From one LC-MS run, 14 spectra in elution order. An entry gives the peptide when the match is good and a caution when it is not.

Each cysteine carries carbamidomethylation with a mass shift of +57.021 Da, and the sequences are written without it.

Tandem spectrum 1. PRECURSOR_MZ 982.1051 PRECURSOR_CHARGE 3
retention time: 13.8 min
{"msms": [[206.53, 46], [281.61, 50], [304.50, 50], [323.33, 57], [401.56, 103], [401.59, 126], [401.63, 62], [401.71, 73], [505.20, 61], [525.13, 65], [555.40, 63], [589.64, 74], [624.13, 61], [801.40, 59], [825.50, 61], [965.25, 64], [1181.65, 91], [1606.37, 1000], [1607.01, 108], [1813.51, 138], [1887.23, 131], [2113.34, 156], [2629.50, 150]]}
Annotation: none
Best match: unidentified

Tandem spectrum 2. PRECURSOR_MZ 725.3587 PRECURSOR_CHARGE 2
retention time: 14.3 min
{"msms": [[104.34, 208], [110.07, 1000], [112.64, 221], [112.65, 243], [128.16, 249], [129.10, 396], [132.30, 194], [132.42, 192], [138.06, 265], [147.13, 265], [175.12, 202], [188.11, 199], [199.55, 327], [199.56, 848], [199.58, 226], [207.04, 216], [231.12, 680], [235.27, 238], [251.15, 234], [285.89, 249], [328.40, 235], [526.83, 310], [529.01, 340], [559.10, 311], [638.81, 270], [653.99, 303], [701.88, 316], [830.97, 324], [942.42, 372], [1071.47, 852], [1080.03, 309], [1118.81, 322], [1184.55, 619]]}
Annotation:
m/z 942.42: y7
m/z 1071.47: y8 +E
m/z 1184.55: y9 +L
m/z 129.10: y1-H2O
m/z 110.07: imm(H)
Best match: KHLEDEHEREK (confidence 85%)
Chemical formula: C60H96N20O22 | Theoretical neutral mass: 1448.7008 Da | Error: +1.4 ppm | Source protein: ATP synthase F1 subunit epsilon (G4VN13) | Residues whose order the peaks leave open: K1-H2, D5-K11

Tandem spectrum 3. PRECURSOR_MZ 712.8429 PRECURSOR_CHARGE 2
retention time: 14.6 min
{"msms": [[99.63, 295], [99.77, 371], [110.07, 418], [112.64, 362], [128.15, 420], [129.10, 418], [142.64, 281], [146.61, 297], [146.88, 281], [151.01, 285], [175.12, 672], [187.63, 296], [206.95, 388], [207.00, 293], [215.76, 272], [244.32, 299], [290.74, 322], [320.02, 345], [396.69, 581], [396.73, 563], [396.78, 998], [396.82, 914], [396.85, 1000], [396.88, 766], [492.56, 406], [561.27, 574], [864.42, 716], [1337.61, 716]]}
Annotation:
m/z 175.12: y1 +R
m/z 561.27: y4 +EQE
m/z 864.42: b7
Best match: FTDTRKDEQER (confidence 60%)

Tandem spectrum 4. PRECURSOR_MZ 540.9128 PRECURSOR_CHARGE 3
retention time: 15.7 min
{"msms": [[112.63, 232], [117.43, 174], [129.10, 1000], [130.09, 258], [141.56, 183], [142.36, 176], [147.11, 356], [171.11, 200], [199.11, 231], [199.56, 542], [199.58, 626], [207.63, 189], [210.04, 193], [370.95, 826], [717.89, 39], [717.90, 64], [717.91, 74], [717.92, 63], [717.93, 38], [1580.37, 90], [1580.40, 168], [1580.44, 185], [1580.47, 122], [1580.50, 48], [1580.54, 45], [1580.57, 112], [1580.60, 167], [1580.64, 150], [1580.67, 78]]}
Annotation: none
Best match: no peptide assigned

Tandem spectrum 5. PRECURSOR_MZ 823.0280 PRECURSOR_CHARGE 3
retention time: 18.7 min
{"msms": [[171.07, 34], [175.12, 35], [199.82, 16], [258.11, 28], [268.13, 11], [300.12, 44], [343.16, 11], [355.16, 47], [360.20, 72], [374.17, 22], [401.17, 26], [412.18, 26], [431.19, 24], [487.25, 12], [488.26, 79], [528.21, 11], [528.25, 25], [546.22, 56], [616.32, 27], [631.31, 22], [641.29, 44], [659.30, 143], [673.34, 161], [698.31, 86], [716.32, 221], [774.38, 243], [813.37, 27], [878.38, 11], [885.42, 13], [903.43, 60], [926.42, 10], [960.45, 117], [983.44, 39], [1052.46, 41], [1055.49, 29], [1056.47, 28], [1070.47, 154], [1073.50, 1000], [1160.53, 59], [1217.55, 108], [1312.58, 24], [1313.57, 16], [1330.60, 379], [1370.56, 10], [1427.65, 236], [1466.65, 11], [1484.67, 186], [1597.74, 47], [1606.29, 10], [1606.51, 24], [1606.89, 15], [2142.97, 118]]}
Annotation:
m/z 175.12: y1 +R
m/z 983.44: b9
m/z 716.32: b12++ +FDW
m/z 487.25: y5-H2O
Best match: SITVHDENSFDWNCQEATASR (confidence 40%); alternatively IDEEEMNCCFRLRTSMYGR (confidence 20%)
More than one peptide fits the precursor and some of the fragments.

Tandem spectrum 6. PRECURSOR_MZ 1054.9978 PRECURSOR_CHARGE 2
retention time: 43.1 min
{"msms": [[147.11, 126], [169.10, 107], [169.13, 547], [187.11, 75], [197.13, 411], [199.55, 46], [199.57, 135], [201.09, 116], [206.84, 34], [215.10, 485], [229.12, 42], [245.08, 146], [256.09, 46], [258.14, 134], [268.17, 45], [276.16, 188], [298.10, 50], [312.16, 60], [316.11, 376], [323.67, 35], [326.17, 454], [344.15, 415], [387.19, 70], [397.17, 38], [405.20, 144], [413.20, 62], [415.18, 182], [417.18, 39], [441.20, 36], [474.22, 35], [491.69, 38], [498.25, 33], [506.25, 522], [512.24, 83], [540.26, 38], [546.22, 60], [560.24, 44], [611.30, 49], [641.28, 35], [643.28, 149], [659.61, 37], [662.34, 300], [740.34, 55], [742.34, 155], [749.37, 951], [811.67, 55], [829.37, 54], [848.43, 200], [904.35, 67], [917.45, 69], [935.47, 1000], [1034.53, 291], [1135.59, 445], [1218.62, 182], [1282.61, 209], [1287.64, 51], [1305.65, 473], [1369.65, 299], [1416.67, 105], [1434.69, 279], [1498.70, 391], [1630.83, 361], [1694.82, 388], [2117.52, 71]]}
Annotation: none
Best match: unidentified

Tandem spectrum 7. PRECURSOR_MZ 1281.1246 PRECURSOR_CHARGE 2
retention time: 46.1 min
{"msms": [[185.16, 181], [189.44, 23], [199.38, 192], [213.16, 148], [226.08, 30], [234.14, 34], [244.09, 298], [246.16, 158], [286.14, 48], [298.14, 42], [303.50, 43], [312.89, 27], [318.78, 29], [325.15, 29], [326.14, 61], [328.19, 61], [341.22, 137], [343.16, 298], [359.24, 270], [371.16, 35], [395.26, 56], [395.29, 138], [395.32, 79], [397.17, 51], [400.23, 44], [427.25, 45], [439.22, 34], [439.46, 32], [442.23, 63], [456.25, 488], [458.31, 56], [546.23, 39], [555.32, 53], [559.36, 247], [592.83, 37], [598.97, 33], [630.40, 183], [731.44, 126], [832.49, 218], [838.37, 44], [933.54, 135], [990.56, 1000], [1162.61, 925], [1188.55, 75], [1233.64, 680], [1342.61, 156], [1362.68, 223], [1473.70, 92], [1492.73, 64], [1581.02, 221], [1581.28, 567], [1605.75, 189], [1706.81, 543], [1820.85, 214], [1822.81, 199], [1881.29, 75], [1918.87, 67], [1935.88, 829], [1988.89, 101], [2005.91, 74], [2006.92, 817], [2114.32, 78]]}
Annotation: none
Best match: no confident match

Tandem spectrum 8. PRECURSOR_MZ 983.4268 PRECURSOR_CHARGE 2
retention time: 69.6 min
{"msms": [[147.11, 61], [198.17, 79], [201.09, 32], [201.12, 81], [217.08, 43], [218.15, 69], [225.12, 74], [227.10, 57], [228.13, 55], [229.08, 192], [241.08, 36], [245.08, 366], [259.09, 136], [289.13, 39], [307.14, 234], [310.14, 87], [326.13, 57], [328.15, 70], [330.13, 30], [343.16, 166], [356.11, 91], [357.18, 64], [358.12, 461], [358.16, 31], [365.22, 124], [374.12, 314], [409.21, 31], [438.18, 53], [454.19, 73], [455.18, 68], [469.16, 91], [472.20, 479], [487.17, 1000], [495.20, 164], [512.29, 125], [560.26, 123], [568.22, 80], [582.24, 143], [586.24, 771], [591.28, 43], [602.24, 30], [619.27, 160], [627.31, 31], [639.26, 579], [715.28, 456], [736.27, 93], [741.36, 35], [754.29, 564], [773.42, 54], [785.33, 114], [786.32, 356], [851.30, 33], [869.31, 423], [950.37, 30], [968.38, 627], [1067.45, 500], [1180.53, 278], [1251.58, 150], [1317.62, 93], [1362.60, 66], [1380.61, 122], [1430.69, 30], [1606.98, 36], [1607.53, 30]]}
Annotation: none
Best match: unknown

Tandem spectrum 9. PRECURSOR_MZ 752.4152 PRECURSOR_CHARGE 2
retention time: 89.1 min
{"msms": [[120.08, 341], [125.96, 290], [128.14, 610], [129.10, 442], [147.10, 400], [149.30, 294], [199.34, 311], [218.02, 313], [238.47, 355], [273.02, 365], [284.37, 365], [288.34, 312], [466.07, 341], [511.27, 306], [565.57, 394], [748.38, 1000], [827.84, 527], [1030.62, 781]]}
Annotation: none
Best match: unknown

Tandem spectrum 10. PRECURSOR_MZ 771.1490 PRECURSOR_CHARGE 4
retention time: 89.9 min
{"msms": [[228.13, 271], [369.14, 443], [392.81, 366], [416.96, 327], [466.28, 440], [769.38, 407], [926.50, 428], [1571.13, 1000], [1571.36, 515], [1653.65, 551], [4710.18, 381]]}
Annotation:
m/z 466.28: y3 +YRK
m/z 769.38: y6 +STD
m/z 926.50: b9
Best match: AALDQSINLLETLLINTNDM[+15.9949]ISTDYRK (confidence 60%)

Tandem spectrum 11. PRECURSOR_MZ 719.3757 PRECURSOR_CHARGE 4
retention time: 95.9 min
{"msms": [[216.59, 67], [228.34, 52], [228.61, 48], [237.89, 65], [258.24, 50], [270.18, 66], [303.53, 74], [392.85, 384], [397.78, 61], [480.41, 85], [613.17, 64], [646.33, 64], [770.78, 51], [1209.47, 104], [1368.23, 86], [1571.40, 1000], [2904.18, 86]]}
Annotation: none
Best match: no reliable match

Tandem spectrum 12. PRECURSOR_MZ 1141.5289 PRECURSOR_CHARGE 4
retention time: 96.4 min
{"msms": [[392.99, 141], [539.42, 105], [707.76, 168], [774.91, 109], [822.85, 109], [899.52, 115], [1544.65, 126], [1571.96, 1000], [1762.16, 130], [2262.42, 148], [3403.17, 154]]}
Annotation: none
Best match: unidentified

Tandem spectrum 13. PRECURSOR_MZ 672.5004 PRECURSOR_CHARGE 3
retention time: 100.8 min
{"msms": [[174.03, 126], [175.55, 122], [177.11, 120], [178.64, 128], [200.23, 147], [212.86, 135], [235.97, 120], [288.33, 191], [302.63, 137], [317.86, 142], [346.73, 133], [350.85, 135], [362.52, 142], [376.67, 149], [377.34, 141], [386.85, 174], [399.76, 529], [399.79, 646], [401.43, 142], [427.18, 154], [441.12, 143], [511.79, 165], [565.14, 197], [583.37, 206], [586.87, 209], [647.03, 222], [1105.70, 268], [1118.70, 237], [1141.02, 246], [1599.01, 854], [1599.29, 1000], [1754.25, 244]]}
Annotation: none
Best match: no reliable match

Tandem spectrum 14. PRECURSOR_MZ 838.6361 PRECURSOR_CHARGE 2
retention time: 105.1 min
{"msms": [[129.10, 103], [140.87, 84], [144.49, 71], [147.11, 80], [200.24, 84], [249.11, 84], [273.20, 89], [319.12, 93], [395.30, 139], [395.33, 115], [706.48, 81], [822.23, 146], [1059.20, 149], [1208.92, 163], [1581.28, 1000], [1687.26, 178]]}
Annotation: none
Best match: no reliable match

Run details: Organism of origin: Schistosoma mansoni. Recorded for this sample: material: esophageal fragment; time: adult, 45 days after mouse infection. Digestion of the proteins employed trypsin.